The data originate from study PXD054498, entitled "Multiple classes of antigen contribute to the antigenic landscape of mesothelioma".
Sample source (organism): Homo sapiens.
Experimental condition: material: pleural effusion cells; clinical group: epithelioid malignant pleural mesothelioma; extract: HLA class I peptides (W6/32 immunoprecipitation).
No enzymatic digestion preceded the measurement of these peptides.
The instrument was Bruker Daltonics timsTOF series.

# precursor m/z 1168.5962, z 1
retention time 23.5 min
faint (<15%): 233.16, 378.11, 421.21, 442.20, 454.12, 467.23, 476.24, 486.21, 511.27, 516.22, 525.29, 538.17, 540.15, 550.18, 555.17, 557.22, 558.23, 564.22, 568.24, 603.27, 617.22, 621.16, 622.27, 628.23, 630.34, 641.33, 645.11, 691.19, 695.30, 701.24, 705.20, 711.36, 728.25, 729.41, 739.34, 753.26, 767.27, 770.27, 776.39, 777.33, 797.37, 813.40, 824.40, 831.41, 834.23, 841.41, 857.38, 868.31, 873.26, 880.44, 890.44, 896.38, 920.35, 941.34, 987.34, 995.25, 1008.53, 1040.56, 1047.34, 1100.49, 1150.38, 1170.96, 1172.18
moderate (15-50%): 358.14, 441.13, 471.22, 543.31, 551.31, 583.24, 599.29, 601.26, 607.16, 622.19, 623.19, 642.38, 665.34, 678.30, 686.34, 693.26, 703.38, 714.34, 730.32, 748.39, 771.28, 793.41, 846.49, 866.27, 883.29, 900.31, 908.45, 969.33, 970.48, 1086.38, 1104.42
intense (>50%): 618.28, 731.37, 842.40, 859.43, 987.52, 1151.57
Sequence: FLDQNLQKY
How sure: very strong, 99%
Modifications: none | Molecular formula: C54H81N13O16 | Monoisotopic mass: 1167.5924 Da | Bonds covered: 6 of 8 | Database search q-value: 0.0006 | Protein match: Desmoplakin (DSP, P15924) | Protein positions: 1057-1065
Fragment ions: 551.31 (y4), 793.41 (y6 +QN), 908.45 (y7 +D), 618.28 (b5), 731.37 (b6 +L), 859.43 (b7 +Q), 987.52 (b8 +K), 776.39 (y6-17), 890.44 (y7-18), 601.26 (b5-17), 714.34 (b6-17), 841.41 (b7-18), 842.40 (b7-17), 970.48 (b8-17), 233.16 (a2), 703.38 (a6), 1151.57 (precursor-17), 471.22 (int. LDQN)